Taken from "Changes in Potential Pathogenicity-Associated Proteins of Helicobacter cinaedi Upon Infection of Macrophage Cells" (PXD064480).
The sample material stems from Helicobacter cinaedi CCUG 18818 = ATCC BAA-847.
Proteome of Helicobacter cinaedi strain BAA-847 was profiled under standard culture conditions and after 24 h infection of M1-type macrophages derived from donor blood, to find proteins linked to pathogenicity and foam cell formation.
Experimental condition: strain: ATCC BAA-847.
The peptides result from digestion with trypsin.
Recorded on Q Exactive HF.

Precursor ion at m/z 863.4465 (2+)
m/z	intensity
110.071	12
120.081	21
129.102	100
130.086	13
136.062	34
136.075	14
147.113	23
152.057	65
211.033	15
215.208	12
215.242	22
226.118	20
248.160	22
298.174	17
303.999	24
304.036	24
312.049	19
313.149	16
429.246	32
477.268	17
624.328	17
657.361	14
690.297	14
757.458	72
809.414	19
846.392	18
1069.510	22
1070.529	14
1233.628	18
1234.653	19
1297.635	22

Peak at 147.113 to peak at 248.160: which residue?
Between the peaks lies a gap of 101.047, matching threonine (T), for which the residue mass is 101.048.

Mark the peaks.
147.113 is y1 +K, 248.160 is y2 +T, 477.268 is y4 +TQ, 624.328 is y5 +F, 809.414 is y7 +AN, 1297.635 is y11, 429.246 is b4, 657.361 is b6 +DI, 129.102 is y1-H2O, 130.086 is y1-NH3, 313.149 is b3-NH3, 120.081 is F immonium

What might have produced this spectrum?
SNKVDIIM(ox)ANFTQTK
Estimated probability: 99%
Other candidates: none

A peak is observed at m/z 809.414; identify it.
The identity of the m/z 809.414 peak is y7: the last 7 residues (ANFTQTK), charge 1+.

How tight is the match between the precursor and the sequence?
The mass error is +1.0 ppm, as the calculated m/z is 863.4456.